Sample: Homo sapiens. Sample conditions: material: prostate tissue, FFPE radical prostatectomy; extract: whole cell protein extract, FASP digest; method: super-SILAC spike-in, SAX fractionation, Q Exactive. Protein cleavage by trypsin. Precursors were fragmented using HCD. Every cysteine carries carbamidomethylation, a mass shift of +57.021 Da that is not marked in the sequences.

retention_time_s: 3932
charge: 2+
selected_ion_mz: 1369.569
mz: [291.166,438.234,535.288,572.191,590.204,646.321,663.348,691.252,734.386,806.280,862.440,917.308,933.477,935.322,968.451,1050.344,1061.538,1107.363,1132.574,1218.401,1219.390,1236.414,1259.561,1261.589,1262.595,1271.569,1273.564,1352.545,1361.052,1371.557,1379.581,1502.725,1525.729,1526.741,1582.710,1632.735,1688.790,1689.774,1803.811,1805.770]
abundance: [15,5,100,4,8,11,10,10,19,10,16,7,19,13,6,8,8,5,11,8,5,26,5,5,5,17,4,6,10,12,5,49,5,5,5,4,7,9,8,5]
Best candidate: SGDSDQTDEDGEPGSEAQAQAQPFGSK
Conf.: 99%
Modifications: none; Molecular formula: C109H164N32O51; Theoretical neutral mass: 2737.1223 Da; Intensity explained: 80%; From protein: Melanophilin (MLPH, Q9BV36); Protein positions: 159-185; Taxon: Homo sapiens; Neutral mass: 2737.123 Da
Fragment ions: 291.166: y3 | 438.234: y4 | 535.288: y5 | 572.191: b6-H2O | 590.204: b6 | 646.321: y6-NH3 | 663.348: y6 | 691.252: b7 | 734.386: y7 | 806.280: b8 | 862.440: y8 | 917.308: b9-H2O | 933.477: y9 | 935.322: b9 | 1050.344: b10 | 1061.538: y10 | 1107.363: b11 | 1132.574: y11 | 1218.401: b12-H2O | 1219.390: b12-NH3 | 1236.414: b12 | 1361.052: precursor-NH3²⁺ | 1502.725: y15 | 1688.790: y17 | 1803.811: y18